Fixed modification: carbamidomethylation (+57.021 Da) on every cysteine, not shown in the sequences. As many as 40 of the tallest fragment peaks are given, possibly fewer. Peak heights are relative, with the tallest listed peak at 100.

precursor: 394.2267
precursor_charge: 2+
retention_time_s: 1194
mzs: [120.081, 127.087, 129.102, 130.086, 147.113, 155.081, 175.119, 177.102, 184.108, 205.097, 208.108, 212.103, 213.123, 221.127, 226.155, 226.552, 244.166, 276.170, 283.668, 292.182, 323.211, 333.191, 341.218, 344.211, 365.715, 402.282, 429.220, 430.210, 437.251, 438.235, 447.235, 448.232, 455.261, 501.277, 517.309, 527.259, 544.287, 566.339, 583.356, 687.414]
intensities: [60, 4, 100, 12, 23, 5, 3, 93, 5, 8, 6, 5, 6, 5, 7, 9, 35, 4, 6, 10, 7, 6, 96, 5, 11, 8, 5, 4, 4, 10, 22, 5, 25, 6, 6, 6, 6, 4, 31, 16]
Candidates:
#1 GFKNPPK | very strong
PTMs: none | Molecular formula: C37H58N10O9 | Error: +0.0 ppm | Bond coverage: 6 of 6 | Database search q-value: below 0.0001 | Source protein: Carbohydrate ABC transporter substrate-binding protein, CUT1 family (Ferpe_0504, H9UAU9) | Residues: 151-157 | Species: Fervidobacterium pennivorans | Order not shown by the fragments: none
Annotation:
120.08: imm F
129.10: y1-H2O
130.09: y1-NH3
147.11: y1
177.10: a2
184.11: int. NP-CO
205.10: b2
212.10: int. NP
226.16: y2-H2O
244.17: y2
276.17: int. FK
283.67: y5-NH3 2+
292.18: y5 2+
333.19: b3
341.22: y3
365.72: y6 2+
429.22: b4-H2O
430.21: b4-NH3
437.25: y4-H2O
438.24: y4-NH3
447.24: b4
455.26: y4
527.26: b5-NH3
544.29: b5
583.36: y5

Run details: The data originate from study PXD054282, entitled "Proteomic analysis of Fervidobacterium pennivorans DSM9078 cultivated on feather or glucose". The sample was taken from Fervidobacterium pennivorans DSM 9078. Sample conditions: strain: DSM 9078; genome: CP003260. Proteins were cut into peptides with trypsin. The mass spectrometer was Orbitrap Exploris 480.